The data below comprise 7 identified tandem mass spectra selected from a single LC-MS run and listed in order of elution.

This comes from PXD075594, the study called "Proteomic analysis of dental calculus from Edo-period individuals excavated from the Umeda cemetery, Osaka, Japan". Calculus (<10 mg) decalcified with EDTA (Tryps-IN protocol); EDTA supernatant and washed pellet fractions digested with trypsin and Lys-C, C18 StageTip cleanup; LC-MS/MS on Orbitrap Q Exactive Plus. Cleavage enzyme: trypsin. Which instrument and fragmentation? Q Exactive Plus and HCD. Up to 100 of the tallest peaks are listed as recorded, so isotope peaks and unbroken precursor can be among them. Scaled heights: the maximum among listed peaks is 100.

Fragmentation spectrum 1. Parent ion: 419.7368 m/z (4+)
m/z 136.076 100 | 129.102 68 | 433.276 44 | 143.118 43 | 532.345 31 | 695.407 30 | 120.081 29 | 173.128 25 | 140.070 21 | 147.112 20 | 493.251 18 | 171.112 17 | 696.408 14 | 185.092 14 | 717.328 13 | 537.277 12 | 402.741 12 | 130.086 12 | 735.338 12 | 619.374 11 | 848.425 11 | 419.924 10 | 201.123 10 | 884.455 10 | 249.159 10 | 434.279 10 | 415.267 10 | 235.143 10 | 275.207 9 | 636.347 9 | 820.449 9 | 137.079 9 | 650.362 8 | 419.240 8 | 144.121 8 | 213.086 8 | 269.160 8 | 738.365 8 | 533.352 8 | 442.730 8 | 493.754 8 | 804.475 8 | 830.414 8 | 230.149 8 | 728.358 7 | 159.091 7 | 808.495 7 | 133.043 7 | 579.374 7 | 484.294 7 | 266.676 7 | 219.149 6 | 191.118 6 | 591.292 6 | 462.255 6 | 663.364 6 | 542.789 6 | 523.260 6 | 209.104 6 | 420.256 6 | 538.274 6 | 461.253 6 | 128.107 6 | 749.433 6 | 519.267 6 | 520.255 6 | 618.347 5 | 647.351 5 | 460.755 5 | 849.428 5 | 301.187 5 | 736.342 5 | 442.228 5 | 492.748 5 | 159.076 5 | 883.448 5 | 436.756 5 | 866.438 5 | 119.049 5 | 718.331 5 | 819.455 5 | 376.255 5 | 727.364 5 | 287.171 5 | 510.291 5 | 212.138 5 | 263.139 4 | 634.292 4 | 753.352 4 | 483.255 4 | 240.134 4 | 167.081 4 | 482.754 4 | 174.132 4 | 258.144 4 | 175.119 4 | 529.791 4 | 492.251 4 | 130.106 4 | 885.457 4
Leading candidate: ETVAHGGTILYVGTKK via the M+2 peak
Assignment confidence: firm
Modified residues: none
Chemical formula: C75H124N20O23
Monoisotopic mass: 1672.9148 Da
Neutral mass: 1674.918 Da (M+2 peak)
Annotation: 129.10 = y1-H2O, 130.09 = y1-NH3, 130.11 = y1-H2O+i, 136.08 = immonium Y, 137.08 = immonium Y+i, 147.11 = y1, 213.09 = b2-H2O, 240.13 = int. VGT-H2O, 258.14 = int. VGT, 266.68 = y5²⁺, 269.16 = int. GTK-H2O, 275.21 = y2, 287.17 = int. GTK, 376.26 = y3, 415.27 = y4-H2O, 433.28 = y4, 434.28 = y4+i, 520.26 = b5-H2O, 532.35 = y5, 533.35 = y5+i, 634.29 = b7-H2O, 695.41 = y6, 696.41 = y6+i, 735.34 = b8-H2O, 736.34 = b8-H2O+i, 753.35 = b8, 808.50 = y7, 848.43 = b9-H2O, 849.43 = b9-H2O+i, 866.44 = b9

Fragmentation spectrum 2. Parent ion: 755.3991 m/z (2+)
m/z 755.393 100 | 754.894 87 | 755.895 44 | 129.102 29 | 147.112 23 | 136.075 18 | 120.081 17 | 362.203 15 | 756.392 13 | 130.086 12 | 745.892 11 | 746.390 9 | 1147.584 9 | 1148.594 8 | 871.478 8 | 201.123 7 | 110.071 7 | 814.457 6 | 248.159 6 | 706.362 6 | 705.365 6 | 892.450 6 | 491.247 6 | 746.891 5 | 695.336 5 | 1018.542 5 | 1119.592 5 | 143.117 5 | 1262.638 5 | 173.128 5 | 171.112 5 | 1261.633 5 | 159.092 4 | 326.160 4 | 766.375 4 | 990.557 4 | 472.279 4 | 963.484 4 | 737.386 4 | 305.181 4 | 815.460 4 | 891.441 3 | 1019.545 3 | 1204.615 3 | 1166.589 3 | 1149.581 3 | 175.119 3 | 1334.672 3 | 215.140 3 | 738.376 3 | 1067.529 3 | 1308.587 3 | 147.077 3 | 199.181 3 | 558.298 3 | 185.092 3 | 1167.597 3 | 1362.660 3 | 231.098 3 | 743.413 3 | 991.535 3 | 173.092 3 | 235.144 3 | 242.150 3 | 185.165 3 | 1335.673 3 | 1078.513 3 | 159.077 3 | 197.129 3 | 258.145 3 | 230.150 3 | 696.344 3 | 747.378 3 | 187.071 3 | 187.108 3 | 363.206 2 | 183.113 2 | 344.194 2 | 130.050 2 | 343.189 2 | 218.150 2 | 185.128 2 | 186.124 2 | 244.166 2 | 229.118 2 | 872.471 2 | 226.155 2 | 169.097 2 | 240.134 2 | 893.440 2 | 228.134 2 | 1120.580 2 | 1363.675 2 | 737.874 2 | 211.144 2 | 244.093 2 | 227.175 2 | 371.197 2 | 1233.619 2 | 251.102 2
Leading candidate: WRVSTLAGFEGGTK via the M+1 peak
Assignment confidence: firm
Modified residues: none
Chemical formula: C68H105N19O20
Monoisotopic mass: 1507.7783 Da
Neutral mass: 1508.784 Da (M+1 peak)
Annotation: 120.08 = immonium F, 129.10 = y1-H2O, 130.09 = y1-NH3, 147.11 = y1, 159.08 = int. GT, 159.09 = immonium W, 169.10 = int. VS-H2O, 185.13 = int. LA, 187.07 = int. EG, 187.11 = int. VS, 197.13 = int. TL-H2O, 215.14 = int. TL, 230.15 = y2-H2O, 242.15 = int. LAG, 244.09 = int. EGG, 248.16 = y2, 305.18 = y3, 326.16 = b2-NH3, 343.19 = b2, 344.19 = y4-H2O, 362.20 = y4, 363.21 = y4+i, 491.25 = y5, 695.34 = y7, 696.34 = y7+i, 743.41 = b6, 745.89 = p-H2O²⁺, 746.39 = p-H2O²⁺+i, 746.89 = p-H2O²⁺+2i, 754.89 = p²⁺, 755.39 = p²⁺+i, 755.90 = p²⁺+2i, 756.39 = p²⁺+3i, 766.38 = y8, 814.46 = b7, 815.46 = b7+i, 871.48 = b8, 963.48 = y10-NH3, 1018.54 = b9, 1019.55 = b9+i, 1067.53 = y11, 1119.59 = a10, 1147.58 = b10, 1148.59 = b10+i, 1149.58 = y12-NH3, 1166.59 = y12, 1167.60 = y12+i, 1204.62 = b11, 1261.63 = b12, 1262.64 = b12+i, 1362.66 = b13, 1363.68 = b13+i

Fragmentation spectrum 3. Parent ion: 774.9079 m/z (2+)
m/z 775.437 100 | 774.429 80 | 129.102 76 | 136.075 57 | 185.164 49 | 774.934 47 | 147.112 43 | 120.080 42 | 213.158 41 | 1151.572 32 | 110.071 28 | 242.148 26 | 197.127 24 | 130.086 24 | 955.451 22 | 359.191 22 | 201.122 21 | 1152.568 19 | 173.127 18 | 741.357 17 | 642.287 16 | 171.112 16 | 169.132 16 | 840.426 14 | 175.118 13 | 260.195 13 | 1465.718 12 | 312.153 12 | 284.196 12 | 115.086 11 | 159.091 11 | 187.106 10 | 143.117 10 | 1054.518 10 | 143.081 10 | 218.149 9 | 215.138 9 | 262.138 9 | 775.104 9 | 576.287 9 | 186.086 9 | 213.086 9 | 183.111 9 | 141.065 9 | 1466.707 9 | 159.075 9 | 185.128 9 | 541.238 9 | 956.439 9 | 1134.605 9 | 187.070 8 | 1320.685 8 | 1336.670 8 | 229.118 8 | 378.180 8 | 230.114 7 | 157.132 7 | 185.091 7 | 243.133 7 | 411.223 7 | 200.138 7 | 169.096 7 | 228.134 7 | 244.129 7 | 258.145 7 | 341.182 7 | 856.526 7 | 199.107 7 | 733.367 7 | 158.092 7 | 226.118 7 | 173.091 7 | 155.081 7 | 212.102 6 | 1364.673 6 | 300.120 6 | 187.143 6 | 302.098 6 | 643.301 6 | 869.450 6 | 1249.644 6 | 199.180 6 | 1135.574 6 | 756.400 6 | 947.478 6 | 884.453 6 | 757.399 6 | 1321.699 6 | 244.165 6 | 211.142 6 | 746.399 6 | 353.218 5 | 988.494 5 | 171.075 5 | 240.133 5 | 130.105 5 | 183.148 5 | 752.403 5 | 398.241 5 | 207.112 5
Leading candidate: LVANPVDVVTYC[+57.0215]AK
Assignment confidence: firm
Modified residues: carbamidomethylation on C12
Chemical formula: C69H113N17O21S
Monoisotopic mass: 1547.8018 Da
Precursor error: -0.3 ppm
Neutral mass: 1547.801 Da
Annotation: 129.10 = y1-H2O, 130.09 = y1-NH3, 130.11 = y1-H2O+i, 136.08 = immonium Y, 147.11 = y1, 185.16 = a2, 200.14 = y2-H2O, 201.12 = y2-NH3, 213.16 = b2, 218.15 = y2, 284.20 = b3, 312.15 = int. PVD, 378.18 = y3, 398.24 = b4, 411.22 = int. PVDV, 541.24 = y4, 576.29 = y10²⁺, 642.29 = y5, 741.36 = y6, 840.43 = y7, 955.45 = y8, 1054.52 = y9, 1151.57 = y10, 1152.57 = y10+i

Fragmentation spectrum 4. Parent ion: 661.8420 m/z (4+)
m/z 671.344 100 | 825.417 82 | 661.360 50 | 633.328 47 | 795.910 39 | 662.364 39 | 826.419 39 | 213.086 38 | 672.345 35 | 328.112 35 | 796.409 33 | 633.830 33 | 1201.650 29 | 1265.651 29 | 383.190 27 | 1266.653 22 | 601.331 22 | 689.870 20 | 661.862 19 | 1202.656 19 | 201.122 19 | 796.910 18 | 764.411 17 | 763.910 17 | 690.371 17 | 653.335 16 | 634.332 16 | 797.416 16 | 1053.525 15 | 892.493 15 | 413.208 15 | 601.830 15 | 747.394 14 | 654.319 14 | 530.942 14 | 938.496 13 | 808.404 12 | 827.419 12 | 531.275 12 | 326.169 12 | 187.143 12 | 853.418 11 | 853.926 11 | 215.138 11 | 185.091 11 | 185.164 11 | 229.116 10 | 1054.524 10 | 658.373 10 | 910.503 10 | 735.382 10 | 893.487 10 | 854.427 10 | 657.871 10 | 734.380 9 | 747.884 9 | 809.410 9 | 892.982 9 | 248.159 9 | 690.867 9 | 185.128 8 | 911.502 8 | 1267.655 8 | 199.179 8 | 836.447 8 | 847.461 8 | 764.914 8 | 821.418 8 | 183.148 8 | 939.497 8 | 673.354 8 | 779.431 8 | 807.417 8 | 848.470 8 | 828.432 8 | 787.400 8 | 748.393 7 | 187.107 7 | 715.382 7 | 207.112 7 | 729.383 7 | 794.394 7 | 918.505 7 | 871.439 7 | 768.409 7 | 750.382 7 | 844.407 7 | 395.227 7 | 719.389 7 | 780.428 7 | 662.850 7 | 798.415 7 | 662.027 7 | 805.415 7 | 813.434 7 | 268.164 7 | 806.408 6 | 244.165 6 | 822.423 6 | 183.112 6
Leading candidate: QRITGDPGIDPDIPM[+15.9949]ELRVEFTK via the M+1 peak
Assignment confidence: good
Not ruled out: QRITGDPGIDPDIP[+15.9949]MELRVEFTK via the M+1 peak, speculative
The peaks do not settle the modification site.
Modified residues: oxidation on M15
Chemical formula: C115H187N31O38S
Monoisotopic mass: 2642.3374 Da
Neutral mass: 2643.339 Da (M+1 peak)
Annotation (first sequence): 185.09 = int. DP-CO, 187.14 = int. IT-CO, 201.12 = int. ID-CO, 213.09 = int. DP, 215.14 = int. IT, 229.12 = int. ID, 248.16 = y2, 268.16 = int. PGI, 326.17 = int. IDP, 328.11 = int. DPD, 383.19 = int. DPGI, 395.23 = y3, 413.21 = b8²⁺, 530.94 = y13³⁺, 531.28 = y13³⁺+i, 601.33 = y10-CH4SO²⁺, 601.83 = y10-CH4SO²⁺+i, 633.33 = y10²⁺, 633.83 = y10²⁺+i, 634.33 = y10²⁺+2i, 653.34 = b6-H2O, 654.32 = b6-NH3, 657.87 = y11-CH4SO²⁺, 658.37 = y11-CH4SO²⁺+i, 671.34 = b6, 672.35 = b6+i, 673.35 = b6+2i, 689.87 = y11²⁺, 690.37 = y11²⁺+i, 690.87 = y11²⁺+2i, 750.38 = b20³⁺, 763.91 = y13-CH4SO²⁺, 764.41 = y13-CH4SO²⁺+i, 764.91 = y13-CH4SO²⁺+2i, 779.43 = y6, 780.43 = y6+i, 787.40 = y13-NH3²⁺, 795.91 = y13²⁺, 796.41 = y13²⁺+i, 796.91 = y13²⁺+2i, 797.42 = y13²⁺+3i, 821.42 = y14-CH4SO²⁺, 825.42 = b8, 826.42 = b8+i, 827.42 = b8+2i, 853.42 = y14²⁺, 853.93 = y14²⁺+i, 854.43 = y14²⁺+2i, 910.50 = a9, 911.50 = a9+i, 938.50 = b9, 939.50 = b9+i, 1053.53 = b10, 1054.52 = b10+i, 1201.65 = y10-CH4SO, 1202.66 = y10-CH4SO+i, 1265.65 = y10, 1266.65 = y10+i, 1267.66 = y10+2i

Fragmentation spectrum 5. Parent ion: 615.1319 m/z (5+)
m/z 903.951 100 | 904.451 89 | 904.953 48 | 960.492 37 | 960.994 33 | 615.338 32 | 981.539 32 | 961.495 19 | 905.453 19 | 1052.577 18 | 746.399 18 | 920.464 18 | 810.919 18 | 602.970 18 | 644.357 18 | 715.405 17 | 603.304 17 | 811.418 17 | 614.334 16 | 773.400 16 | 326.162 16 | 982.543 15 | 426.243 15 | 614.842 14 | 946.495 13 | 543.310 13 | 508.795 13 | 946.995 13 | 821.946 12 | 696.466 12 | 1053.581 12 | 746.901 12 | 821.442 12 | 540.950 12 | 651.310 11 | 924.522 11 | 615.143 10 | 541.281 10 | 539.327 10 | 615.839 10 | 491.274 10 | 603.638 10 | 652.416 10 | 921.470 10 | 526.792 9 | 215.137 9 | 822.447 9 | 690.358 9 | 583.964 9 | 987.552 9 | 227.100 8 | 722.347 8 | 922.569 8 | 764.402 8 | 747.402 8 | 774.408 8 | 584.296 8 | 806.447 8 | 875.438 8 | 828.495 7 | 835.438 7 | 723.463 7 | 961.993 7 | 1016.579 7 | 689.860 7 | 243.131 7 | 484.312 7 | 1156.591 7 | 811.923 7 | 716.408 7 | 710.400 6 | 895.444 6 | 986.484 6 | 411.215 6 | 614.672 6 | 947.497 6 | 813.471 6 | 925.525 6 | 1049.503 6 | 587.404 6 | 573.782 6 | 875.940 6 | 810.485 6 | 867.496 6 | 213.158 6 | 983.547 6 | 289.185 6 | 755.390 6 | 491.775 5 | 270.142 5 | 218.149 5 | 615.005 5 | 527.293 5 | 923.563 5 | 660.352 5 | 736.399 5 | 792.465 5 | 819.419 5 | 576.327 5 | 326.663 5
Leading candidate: HRIEDAVSATRAAIEEGIVAGGGSALIHAAK via the M+1 peak
Assignment confidence: firm
Modified residues: none
Chemical formula: C131H220N42O43
Monoisotopic mass: 3069.6319 Da
Neutral mass: 3070.623 Da (M+1 peak)
Annotation: 213.16 = int. IV, 215.14 = int. IE-CO, 218.15 = y2, 243.13 = int. IE, 289.19 = y3, 326.16 = b5²⁺, 326.66 = b5²⁺+i, 411.22 = b7²⁺, 426.24 = y4, 491.27 = y11²⁺, 491.78 = y11²⁺+i, 526.79 = y12²⁺, 527.29 = y12²⁺+i, 539.33 = y5, 540.95 = b15³⁺, 541.28 = b15³⁺+i, 576.33 = y13²⁺, 583.96 = b16³⁺, 584.30 = b16³⁺+i, 602.97 = b17³⁺, 603.30 = b17³⁺+i, 603.64 = b17³⁺+2i, 651.31 = b5, 652.42 = y6, 689.86 = b13²⁺, 690.36 = b13²⁺+i, 722.35 = b6, 746.40 = b14²⁺, 746.90 = b14²⁺+i, 747.40 = b14²⁺+2i, 792.47 = y8-H2O, 810.49 = y8, 810.92 = b15²⁺, 811.42 = b15²⁺+i, 811.92 = b15²⁺+2i, 867.50 = y9, 875.44 = b16²⁺, 875.94 = b16²⁺+i, 895.44 = b17-NH3²⁺, 903.95 = b17²⁺, 904.45 = b17²⁺+i, 904.95 = b17²⁺+2i, 905.45 = b17²⁺+3i, 924.52 = y10, 925.53 = y10+i, 960.49 = b18²⁺, 960.99 = b18²⁺+i, 961.50 = b18²⁺+2i, 961.99 = b18²⁺+3i, 981.54 = y11, 982.54 = y11+i, 983.55 = y11+2i, 1052.58 = y12, 1053.58 = y12+i

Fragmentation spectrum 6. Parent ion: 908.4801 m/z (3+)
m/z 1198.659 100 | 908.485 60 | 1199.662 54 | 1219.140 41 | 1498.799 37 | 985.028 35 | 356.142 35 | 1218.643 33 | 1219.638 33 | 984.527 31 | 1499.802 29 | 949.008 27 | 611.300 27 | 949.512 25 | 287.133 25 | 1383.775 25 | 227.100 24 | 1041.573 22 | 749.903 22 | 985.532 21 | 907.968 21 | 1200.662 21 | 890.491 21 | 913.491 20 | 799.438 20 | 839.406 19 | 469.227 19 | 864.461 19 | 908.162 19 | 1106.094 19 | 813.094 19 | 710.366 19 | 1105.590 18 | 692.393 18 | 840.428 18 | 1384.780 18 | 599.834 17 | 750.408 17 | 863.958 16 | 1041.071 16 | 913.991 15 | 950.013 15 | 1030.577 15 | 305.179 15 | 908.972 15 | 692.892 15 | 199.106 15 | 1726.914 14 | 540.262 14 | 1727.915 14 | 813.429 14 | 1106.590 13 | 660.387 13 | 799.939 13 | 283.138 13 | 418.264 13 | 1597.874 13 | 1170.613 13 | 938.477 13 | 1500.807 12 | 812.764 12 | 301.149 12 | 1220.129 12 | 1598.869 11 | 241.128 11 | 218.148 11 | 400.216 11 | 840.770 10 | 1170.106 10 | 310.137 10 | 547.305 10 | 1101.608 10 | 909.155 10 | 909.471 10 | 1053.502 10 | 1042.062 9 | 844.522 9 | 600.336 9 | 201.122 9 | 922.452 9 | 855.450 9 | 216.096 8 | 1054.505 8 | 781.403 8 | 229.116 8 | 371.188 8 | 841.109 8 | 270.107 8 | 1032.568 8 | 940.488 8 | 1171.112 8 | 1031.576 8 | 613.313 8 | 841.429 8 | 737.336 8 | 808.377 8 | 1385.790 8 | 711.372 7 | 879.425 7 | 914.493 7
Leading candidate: ANTPEELAAVEVDGKPAGEAILELSAK via the M+1 peak
Assignment confidence: firm
Modified residues: none
Chemical formula: C118H196N30O43
Monoisotopic mass: 2721.4073 Da
Neutral mass: 2722.418 Da (M+1 peak)
Annotation: 199.11 = int. TP, 201.12 = y2-NH3, 216.10 = int. NT, 218.15 = y2, 227.10 = int. PE, 229.12 = int. VE, 270.11 = b3-NH3, 287.13 = b3, 301.15 = int. DGK, 305.18 = y3, 356.14 = int. PEE, 371.19 = int. AAVE, 400.22 = int. VDGK, 418.26 = y4, 469.23 = int. PEEL, 540.26 = int. PEELA, 547.31 = y5, 599.83 = y12²⁺, 600.34 = y12²⁺+i, 611.30 = int. PEELAA, 660.39 = y6, 692.39 = y14²⁺, 692.89 = y14²⁺+i, 737.34 = b7-H2O, 749.90 = y15²⁺, 750.41 = y15²⁺+i, 799.44 = y16²⁺, 799.94 = y16²⁺+i, 808.38 = b8-H2O, 812.76 = y24³⁺, 813.09 = y24³⁺+i, 813.43 = y24³⁺+2i, 855.45 = y17-NH3²⁺, 863.96 = y17²⁺, 864.46 = y17²⁺+i, 879.43 = b9-H2O, 913.49 = y18²⁺, 913.99 = y18²⁺+i, 914.49 = y18²⁺+2i, 940.49 = y19-NH3²⁺, 949.01 = y19²⁺, 949.51 = y19²⁺+i, 950.01 = y19²⁺+2i, 984.53 = y20²⁺, 985.03 = y20²⁺+i, 985.53 = y20²⁺+2i, 1030.58 = y10, 1031.58 = y10+i, 1032.57 = y21-NH3²⁺, 1041.07 = y21²⁺, 1041.57 = y21²⁺+i, 1101.61 = y11, 1105.59 = y22²⁺, 1106.09 = y22²⁺+i, 1106.59 = y22²⁺+2i, 1170.11 = y23²⁺, 1170.61 = y23²⁺+i, 1171.11 = y23²⁺+2i, 1198.66 = y12, 1199.66 = y12+i, 1200.66 = y12+2i, 1218.64 = y24²⁺, 1219.14 = y24²⁺+i, 1219.64 = y24²⁺+2i, 1383.78 = y14, 1384.78 = y14+i, 1385.79 = y14+2i, 1498.80 = y15, 1499.80 = y15+i, 1500.81 = y15+2i, 1597.87 = y16, 1598.87 = y16+i, 1726.91 = y17, 1727.92 = y17+i

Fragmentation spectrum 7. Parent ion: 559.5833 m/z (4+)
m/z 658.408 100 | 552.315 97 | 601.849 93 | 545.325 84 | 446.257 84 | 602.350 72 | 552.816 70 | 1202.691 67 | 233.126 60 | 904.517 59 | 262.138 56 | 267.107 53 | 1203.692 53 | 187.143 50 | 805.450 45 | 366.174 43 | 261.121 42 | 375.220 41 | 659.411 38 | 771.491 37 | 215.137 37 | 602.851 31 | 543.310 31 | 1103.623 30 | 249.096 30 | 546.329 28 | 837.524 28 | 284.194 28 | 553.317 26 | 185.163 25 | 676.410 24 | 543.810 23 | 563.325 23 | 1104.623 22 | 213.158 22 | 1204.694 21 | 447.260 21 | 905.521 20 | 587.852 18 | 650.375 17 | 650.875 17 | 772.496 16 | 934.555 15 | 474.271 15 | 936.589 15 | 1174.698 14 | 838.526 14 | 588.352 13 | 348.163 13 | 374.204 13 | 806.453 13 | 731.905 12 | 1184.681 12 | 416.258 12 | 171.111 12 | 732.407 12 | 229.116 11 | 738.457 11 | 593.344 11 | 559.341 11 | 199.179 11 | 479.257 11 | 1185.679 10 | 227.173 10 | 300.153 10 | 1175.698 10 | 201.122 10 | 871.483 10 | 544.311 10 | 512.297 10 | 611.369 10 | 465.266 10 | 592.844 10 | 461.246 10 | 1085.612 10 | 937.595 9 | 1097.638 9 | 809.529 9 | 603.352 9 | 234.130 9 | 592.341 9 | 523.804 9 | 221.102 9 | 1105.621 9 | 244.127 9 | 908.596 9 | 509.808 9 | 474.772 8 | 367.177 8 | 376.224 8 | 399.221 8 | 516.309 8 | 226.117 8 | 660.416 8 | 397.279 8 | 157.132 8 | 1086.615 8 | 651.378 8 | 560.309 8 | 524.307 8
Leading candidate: EHVLLARQVGVPYILVALN[+0.9840]K via the M+2 peak
Assignment confidence: good
Modified residues: deamidation on N19
Chemical formula: C104H173N27O27
Monoisotopic mass: 2232.2994 Da
Neutral mass: 2234.304 Da (M+2 peak)
Annotation: 171.11 = int. VA, 185.16 = int. VL-CO, 199.18 = int. LL-CO, 201.12 = int. LN[+0.9840]-CO, 213.16 = int. VL, 227.17 = int. LL, 229.12 = int. LN[+0.9840], 233.13 = int. PY-CO, 234.13 = int. PY-CO+i, 244.13 = y2-H2O, 249.10 = b2-H2O, 261.12 = int. PY, 262.14 = y2, 267.11 = b2, 284.19 = int. LVA, 300.15 = int. ALN[+0.9840], 348.16 = b3-H2O, 366.17 = b3, 367.18 = b3+i, 374.20 = int. PYI, 375.22 = y3, 376.22 = y3+i, 397.28 = int. VLLA, 399.22 = int. VALN[+0.9840], 446.26 = y4, 447.26 = y4+i, 461.25 = b4-H2O, 465.27 = b8-H2O²⁺, 474.27 = b8²⁺, 474.77 = b8²⁺+i, 479.26 = b4, 516.31 = y9²⁺, 523.80 = b9²⁺, 524.31 = b9²⁺+i, 543.31 = b10-H2O²⁺, 543.81 = b10-H2O²⁺+i, 544.31 = b10-H2O²⁺+2i, 545.33 = y5, 546.33 = y5+i, 552.32 = b10²⁺, 552.82 = b10²⁺+i, 553.32 = b10²⁺+2i, 592.34 = b5, 592.84 = b11-H2O²⁺, 593.34 = b11-H2O²⁺+i, 601.85 = b11²⁺, 602.35 = b11²⁺+i, 602.85 = b11²⁺+2i, 603.35 = b11²⁺+3i, 650.38 = b12²⁺, 650.88 = b12²⁺+i, 651.38 = b12²⁺+2i, 658.41 = y6, 659.41 = y6+i, 660.42 = y6+2i, 731.91 = b13²⁺, 732.41 = b13²⁺+i, 771.49 = y7, 772.50 = y7+i, 934.56 = y8, 1085.61 = b10-H2O, 1086.62 = b10-H2O+i, 1103.62 = b10, 1104.62 = b10+i, 1105.62 = b10+2i, 1174.70 = a11, 1175.70 = a11+i, 1184.68 = b11-H2O, 1185.68 = b11-H2O+i, 1202.69 = b11, 1203.69 = b11+i, 1204.69 = b11+2i